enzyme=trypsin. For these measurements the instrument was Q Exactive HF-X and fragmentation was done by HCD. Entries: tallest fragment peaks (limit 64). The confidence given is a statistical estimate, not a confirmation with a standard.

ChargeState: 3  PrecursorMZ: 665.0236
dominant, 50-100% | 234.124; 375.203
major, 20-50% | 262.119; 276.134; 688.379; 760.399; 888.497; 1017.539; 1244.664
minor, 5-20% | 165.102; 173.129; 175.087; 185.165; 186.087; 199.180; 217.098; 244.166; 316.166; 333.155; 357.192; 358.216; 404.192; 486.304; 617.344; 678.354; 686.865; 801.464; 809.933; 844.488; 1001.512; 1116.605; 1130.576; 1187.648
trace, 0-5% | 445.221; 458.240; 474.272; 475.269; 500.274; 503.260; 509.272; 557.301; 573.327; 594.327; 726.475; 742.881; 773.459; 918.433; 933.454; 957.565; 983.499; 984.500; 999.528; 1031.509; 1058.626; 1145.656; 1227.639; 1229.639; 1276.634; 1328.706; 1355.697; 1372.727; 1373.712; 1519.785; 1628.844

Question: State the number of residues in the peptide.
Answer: It contains 18 residues.

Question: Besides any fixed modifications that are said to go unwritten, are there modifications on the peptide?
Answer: Negative.

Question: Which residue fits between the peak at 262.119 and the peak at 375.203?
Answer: Gap: 113.084 | Match: leucine or isoleucine (L/I) | Residue mass: 113.084

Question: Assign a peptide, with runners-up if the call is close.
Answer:
#1 NFLVFQGAVESIAMKNPK, probability 99%

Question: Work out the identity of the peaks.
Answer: 244.17 y2, 486.30 y4, 617.34 y5, 688.38 y6, 801.46 y7, 888.50 y8, 1017.54 y9, 509.27 y9²⁺, 1116.61 y10, 1187.65 y11, 594.33 y11²⁺, 1244.66 y12, 1372.73 y13, 686.87 y13²⁺, 1519.79 y14, 760.40 y14²⁺, 809.93 y15²⁺, 262.12 b2, 375.20 b3, 474.27 b4, 999.53 y9-H2O, 1227.64 y12-NH3, 1355.70 y13-NH3, 678.35 y13-NH3²⁺, 357.19 b3-H2O, 234.12 a2, 186.09 int QG, 276.13 int FQ, 316.17 int IAM, 333.16 int FQG, 404.19 int FQGA, 445.22 int AMKN

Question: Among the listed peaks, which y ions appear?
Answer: y2, y4, y5, y6, y7, y8, y9, y10, y11, y12, y13, y14 and y15.